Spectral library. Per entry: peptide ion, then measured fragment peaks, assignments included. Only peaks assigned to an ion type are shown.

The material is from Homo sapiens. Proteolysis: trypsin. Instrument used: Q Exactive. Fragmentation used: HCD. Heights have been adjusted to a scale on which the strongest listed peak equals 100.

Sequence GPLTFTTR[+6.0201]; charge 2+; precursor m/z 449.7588
120.081: 10 "imm. F"
127.087: 78 "a(2)"
155.082: 91 "b(2)"
164.113: 4 "y(1)-NH3"
181.139: 14 "y(1)"
183.150: 11 "int PL-CO"
211.145: 5 "int PL"
221.129: 5 "int TF-CO"
240.171: 7 "a(3)"
249.124: 4 "int TF"
250.156: 4 "b(3)-H2O"
265.162: 4 "y(2)-NH3"
268.168: 7 "b(3)"
282.188: 4 "y(2)"
366.208: 6 "y(3)-NH3"
369.213: 4 "b(4)"
383.236: 15 "y(3)"
412.244: 4 "y(7)-H2O 2+"
440.754: 4 "p-H2O 2+"
512.291: 5 "y(4)-H2O"
530.305: 43 "y(4)"
613.338: 5 "y(5)-H2O"
631.351: 100 "y(5)"
726.423: 13 "y(6)-H2O"
744.436: 52 "y(6)"
Confidence in the match: very high

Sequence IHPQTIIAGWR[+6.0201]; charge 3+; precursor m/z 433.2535
110.072: 21 "imm. H"
159.092: 16 "imm. W"
164.113: 9 "y(1)-NH3"
181.139: 33 "y(1)"
226.119: 15 "int PQ"
244.108: 8 "int GW"
251.151: 25 "b(2)"
309.156: 32 "int PQT-H2O"
327.166: 27 "int PQT"
350.193: 8 "y(2)-NH3"
424.241: 48 "y(3)"
440.252: 10 "int PQTI"
476.263: 11 "b(4)"
478.248: 8 "y(4)-NH3"
495.278: 100 "y(4)"
559.299: 26 "b(5)-H2O"
577.310: 33 "b(5)"
608.362: 80 "y(5)"
672.384: 14 "b(6)-H2O"
690.394: 15 "b(6)"
Confidence in the match: very high